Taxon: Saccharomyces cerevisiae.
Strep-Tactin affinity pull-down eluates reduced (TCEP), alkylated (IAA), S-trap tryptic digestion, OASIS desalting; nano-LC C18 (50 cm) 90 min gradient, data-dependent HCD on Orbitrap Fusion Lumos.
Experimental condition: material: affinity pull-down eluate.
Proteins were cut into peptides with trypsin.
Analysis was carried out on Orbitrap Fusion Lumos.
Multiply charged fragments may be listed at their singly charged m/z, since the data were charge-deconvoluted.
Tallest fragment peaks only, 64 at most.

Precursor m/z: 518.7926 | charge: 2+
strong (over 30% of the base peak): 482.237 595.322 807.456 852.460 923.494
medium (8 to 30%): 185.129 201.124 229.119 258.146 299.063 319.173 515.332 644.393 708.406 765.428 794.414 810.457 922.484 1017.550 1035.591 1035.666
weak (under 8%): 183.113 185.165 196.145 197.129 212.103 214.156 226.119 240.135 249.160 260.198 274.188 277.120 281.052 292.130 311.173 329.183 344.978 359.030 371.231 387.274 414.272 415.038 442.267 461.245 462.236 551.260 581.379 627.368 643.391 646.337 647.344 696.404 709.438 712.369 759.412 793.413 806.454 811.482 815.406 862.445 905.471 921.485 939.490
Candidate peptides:
1) LASGLLYSGR | 0.99
Modified residues: none; Formula: C46H77N13O14; Calculated mass: 1035.5713 Da; Precursor error: -0.6 ppm; Matched intensity: 47%; Bonds covered: 7 of 9; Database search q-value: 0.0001; From protein: LSM complex subunit LSM6 (LSM6, Q06406); Neutral mass: 1035.571 Da
Assignments: 185.13 is b2; 240.14 is int. SGL-H2O; 258.15 is int. SGL; 311.17 is b4-H2O; 319.17 is y3; 329.18 is b4; 371.23 is int. SGLL; 414.27 is a5; 442.27 is b5; 482.24 is y4; 595.32 is y5; 708.41 is y6; 765.43 is y7; 852.46 is y8; 923.49 is y9